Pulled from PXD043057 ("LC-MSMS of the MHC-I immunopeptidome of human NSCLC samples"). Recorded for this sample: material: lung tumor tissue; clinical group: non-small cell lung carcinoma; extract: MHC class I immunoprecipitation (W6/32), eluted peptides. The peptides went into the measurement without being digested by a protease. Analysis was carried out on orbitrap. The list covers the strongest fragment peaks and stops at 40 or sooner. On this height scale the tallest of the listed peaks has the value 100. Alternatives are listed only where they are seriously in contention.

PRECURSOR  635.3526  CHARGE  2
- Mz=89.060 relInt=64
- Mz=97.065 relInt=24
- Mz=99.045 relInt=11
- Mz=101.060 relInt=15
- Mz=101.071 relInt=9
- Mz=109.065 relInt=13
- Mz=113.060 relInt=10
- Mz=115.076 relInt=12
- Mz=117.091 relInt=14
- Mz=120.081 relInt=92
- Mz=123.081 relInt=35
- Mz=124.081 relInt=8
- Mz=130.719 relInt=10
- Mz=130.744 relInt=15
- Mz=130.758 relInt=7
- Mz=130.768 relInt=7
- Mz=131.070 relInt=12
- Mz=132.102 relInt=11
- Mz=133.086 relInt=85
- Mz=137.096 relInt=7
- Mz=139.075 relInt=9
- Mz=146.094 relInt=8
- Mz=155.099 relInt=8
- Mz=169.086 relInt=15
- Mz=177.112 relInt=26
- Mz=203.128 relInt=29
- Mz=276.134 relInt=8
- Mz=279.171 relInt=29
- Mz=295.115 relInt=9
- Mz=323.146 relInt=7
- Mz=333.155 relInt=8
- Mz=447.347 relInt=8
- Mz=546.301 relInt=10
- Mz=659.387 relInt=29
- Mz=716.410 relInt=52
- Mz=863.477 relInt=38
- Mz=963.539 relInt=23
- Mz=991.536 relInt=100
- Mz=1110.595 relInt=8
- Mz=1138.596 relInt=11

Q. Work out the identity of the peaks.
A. Imm-Q at 101.071, Imm-F at 120.081, y1 at 132.102, internal-FQ at 276.134, y2 at 279.171, internal-GFQ at 333.155, b4 at 546.301, b5 at 659.387, b6 at 716.410, b7 at 863.477, a8 at 963.539, b8 at 991.536, b9 at 1138.596

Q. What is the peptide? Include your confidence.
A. REFLLGFQFI [0.99]